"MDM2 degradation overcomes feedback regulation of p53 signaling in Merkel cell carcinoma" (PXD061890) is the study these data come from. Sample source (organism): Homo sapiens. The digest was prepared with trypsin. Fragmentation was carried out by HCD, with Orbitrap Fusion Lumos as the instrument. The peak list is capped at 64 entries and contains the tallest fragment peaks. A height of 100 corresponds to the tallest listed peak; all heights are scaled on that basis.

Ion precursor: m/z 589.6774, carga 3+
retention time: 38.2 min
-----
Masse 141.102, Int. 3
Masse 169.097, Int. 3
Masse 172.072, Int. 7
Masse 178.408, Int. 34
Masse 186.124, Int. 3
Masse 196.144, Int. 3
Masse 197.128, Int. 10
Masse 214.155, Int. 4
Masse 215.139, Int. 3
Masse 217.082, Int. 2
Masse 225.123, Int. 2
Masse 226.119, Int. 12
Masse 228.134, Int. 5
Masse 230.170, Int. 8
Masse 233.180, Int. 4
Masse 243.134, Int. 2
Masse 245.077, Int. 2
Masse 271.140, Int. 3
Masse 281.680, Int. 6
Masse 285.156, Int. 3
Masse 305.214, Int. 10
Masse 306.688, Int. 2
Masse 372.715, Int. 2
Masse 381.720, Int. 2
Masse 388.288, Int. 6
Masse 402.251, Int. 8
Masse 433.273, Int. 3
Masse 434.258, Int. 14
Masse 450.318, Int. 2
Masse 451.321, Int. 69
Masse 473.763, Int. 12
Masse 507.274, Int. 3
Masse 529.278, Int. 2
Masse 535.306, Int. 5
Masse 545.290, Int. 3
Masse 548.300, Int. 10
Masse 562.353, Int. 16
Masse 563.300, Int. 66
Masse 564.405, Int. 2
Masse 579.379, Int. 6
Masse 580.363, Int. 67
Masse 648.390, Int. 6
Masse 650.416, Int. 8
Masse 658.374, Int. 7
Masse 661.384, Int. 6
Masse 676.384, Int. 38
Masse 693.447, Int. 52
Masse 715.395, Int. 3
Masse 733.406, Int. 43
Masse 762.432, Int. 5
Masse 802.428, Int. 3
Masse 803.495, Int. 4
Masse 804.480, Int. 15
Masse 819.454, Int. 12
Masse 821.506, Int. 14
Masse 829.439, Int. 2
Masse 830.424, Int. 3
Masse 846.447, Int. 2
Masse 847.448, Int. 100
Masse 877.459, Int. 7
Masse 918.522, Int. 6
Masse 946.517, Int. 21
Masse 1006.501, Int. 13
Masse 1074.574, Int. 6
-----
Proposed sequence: [TMTpro]-EEIGNVQLEK[TMTpro] (near certain, 99%)
Modifications: a TMTpro tag on the N-terminus and a TMTpro tag on K10; Molecular formula: C65[13C]14H133N15[15N]4O25; Precursor mass error: +1.8 ppm; Backbone bonds with an ion: 9 of 9; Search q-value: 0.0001; From protein: Kinectin (KTN1, Q86UP2); Species: Homo sapiens; Measured neutral mass: 1766.010 Da; Order not shown by the fragments: none
Fragment ions:
y1 451.321
y2 580.363
y3 693.447
y4 821.506
b1 434.258
b2 563.300
b3 676.384
b4 733.406
b5 847.448
b6 946.517
b7 1074.574
y2-H2O 562.353
y2-H2O²⁺ 281.680
y4-H2O 803.495
y4-NH3 804.480
y4-H2O²⁺ 402.251
b2-H2O 545.290
b3-H2O 658.374
b4-H2O 715.395
b5-H2O 829.439
b5-NH3 830.424
a2 535.306
a3 648.390
a5 819.454
a6 918.522
int. GN 172.072
int. EI-CO 215.139
int. EI-H2O 225.123
int. VQ 228.134
int. EI 243.134
int. GNV 271.140
int. IGN 285.156
intact tag 305.214